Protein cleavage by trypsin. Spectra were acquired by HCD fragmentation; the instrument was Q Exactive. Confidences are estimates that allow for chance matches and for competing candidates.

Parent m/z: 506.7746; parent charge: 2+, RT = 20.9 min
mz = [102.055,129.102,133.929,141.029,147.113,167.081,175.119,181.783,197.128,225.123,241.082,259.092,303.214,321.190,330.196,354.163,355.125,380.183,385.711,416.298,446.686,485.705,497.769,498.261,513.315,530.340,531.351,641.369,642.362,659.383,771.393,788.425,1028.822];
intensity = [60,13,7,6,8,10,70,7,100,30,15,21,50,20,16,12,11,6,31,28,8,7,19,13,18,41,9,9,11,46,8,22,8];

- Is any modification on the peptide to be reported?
  Yes, list cyclisation to pyroglutamate on the N-terminus.

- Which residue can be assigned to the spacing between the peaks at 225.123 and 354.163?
  The two peaks differ by 129.040; this matches glutamate (E), residue mass 129.043.

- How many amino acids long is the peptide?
  Its length is 8 residues.

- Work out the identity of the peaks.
  175.119 -> y1, 303.214 -> y2, 416.298 -> y3, 530.340 -> y4, 659.383 -> y5, 330.196 -> y5^2, 788.425 -> y6, 225.123 -> b2, 354.163 -> b3, 513.315 -> y4-NH3, 641.369 -> y5-H2O, 642.362 -> y5-NH3, 321.190 -> y5-H2O^2, 771.393 -> y6-NH3, 385.711 -> y6-H2O^2, 197.128 -> a2, 497.769 -> precursor-H2O^2, 498.261 -> precursor-NH3^2, 241.082 -> int(EE-H2O), 259.092 -> int(EE), 102.055 -> imm. E

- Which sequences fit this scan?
  [-17.0265]-QLEENIKR
Probability: 99%

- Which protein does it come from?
  Leucine-rich repeat-containing protein DDB_G0290503 isoform X1 (LOC106569441, A0ABM3CUI0), residues 689 to 696.

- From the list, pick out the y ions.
  y1, y2, y3, y4, y5 and y6.

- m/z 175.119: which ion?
  m/z 175.119 is assigned as y1, that is, the last residue (R), charge 1+.